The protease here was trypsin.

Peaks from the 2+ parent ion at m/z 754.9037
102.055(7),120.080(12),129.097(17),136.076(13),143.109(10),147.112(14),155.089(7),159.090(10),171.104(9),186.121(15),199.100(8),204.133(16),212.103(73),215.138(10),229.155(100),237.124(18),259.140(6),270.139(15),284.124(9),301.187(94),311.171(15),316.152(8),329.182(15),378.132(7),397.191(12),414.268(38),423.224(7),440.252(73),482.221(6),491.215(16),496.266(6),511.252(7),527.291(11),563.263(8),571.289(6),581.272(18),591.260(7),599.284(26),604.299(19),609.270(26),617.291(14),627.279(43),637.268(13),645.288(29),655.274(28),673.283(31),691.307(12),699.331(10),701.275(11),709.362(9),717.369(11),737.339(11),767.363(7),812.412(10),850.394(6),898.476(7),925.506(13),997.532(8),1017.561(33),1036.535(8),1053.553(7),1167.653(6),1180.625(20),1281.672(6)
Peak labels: 147.112: y1 +K; 204.133: y2 +G; 301.187: y3 +P; 414.268: y4 +L; 1017.561: y9; 1180.625: y10 +Y; 1281.672: y11 +T; 329.182: b4; 311.171: b4-H2O; 378.132: int N[+0.9840]DF; 491.215: int N[+0.9840]DFL; 120.080: immonium F; 136.076: immonium Y
Best match: GGLTYN[+0.9840]DFLILPGK, probability 95%
Modifications: deamidation on N6; Formula: C71H109N15O21; Calculated monoisotopic mass: 1507.7922 Da; Precursor mass error: +0.4 ppm; Bond coverage: 7 of 13; Measured neutral mass: 1507.793 Da